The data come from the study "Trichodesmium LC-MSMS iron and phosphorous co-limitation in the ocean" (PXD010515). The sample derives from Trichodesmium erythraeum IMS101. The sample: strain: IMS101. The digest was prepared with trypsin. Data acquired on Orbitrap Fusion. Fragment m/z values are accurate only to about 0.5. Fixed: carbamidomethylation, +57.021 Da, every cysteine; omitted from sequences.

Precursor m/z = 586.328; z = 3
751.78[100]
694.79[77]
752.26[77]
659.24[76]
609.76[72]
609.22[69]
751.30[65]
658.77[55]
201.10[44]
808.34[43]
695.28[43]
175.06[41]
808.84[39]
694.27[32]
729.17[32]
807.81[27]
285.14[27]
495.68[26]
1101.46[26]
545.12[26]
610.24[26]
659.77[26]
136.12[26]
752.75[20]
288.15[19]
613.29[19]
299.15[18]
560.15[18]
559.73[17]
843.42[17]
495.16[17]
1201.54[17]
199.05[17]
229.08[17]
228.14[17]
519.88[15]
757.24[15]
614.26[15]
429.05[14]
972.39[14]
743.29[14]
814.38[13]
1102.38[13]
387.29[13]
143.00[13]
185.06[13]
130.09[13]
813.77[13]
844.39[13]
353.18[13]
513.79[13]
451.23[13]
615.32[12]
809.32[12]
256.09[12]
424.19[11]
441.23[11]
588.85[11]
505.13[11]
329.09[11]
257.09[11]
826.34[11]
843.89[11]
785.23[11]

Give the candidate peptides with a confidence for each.
#1 AALNAVVEYGRPEVIR - 0.99

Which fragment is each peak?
[(136.12, "imm(Y)"), (143.00, "b2"), (175.06, "y1"), (228.14, "a3"), (256.09, "b3"), (288.15, "y2"), (353.18, "b4-NH3"), (387.29, "y3"), (424.19, "b5-NH3"), (441.23, "b5"), (495.16, "y8 2+ or b10 2+"), (560.15, "y9 2+"), (609.76, "y10 2+"), (613.29, "y5"), (659.24, "y11 2+"), (694.79, "y12 2+"), (751.78, "y13 2+"), (808.34, "y14 2+"), (826.34, "y7"), (843.42, "y15 2+")]

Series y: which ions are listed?
y1, y2, y3, y5, y7, y9, y10, y11, y12, y13, y14 and y15.

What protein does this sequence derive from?
Bifunctional protein PyrR (pyrR, Q114G0), residues 113 to 128.

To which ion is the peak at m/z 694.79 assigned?
m/z 694.79: y12 2+, the last 12 residues (AVVEYGRPEVIR), charge 2+.

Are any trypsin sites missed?
It has none.